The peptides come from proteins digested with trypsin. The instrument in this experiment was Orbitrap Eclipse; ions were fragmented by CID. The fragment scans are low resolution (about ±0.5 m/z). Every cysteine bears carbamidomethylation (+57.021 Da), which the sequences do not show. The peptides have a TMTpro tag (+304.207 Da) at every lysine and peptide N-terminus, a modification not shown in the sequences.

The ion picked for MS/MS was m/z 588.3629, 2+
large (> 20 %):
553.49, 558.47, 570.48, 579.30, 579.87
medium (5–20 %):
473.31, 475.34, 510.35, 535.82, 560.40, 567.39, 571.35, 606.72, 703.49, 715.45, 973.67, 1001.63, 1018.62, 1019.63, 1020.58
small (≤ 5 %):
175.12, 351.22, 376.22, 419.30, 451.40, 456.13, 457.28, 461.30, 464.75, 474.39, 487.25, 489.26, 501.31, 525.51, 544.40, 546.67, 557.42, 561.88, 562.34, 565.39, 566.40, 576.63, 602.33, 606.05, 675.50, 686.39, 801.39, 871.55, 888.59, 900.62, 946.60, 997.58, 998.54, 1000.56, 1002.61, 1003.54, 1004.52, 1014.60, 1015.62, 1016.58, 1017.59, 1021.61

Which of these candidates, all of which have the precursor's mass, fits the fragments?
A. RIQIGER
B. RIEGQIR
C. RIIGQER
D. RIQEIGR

Candidate B, RIEGQIR.

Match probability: 95%
Fragment assignments: y4 473.31; y6 +IE 715.45; b1 +R 461.30; b3 +IE 703.49; b6 +GQI 1001.63; b2-NH3 557.42; a6 973.67; precursor-H2O^2+ 579.30; y4 isotope 474.39; b6 isotope 1002.61